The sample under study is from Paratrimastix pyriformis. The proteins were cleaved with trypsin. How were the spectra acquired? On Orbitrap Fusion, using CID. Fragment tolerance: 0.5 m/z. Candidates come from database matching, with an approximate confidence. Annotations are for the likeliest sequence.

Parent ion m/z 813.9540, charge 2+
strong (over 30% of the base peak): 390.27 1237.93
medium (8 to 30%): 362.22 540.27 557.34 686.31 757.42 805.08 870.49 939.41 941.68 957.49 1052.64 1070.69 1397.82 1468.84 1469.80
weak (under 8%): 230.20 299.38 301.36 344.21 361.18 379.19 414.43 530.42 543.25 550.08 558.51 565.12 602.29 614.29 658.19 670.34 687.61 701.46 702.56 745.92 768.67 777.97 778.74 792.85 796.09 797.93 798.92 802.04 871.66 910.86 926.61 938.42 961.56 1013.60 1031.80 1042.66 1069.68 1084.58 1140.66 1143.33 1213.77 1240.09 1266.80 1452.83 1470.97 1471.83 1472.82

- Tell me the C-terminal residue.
  Arginine (R)

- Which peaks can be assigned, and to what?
    361.18 y2
  557.34 y4
  670.34 y5
  941.68 y8
  1069.68 y9
  1140.66 y10
  1237.93 y11
  390.27 b1
  686.31 b4
  957.49 b7
  1070.69 b8
  1266.80 b10
  1452.83 b11
  344.21 y2-NH3
  540.27 b3-H2O
  939.41 b7-H2O
  362.22 a1
  530.42 a3
  1042.66 a8
  757.42 b5 or y6
  870.49 b6 or y7
  1052.64 b8-H2O or y9-NH3
  805.08 p-H2O++
  558.51 y4 iso1

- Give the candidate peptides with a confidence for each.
  (tmt)-C(cam)PAQAISIPVWR (0.99)